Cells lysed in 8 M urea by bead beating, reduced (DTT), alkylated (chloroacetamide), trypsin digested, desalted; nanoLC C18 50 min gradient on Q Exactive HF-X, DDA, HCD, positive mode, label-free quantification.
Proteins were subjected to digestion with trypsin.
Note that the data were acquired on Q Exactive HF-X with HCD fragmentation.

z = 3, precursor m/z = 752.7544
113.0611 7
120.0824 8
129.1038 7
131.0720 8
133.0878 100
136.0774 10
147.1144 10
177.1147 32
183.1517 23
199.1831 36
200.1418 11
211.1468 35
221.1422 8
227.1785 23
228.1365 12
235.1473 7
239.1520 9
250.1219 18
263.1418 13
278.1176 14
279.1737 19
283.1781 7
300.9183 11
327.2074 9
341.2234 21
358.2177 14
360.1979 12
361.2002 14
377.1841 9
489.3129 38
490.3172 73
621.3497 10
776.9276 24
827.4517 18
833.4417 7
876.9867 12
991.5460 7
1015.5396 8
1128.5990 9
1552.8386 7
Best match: LLNYVTPDIVHVMMN(deam)GVIVK
Posterior probability: 70%
Assigned peaks: 129.1038 y1-H2O; 136.0774 Y immonium; 147.1144 y1; 199.1831 a2; 227.1785 b2; 341.2234 b3; 377.1841 int(NYV); 776.9276 y14++; 827.4517 y15++; 876.9867 y16++; 991.5460 y9; 1015.5396 y18++; 1128.5990 y10; 1552.8386 y14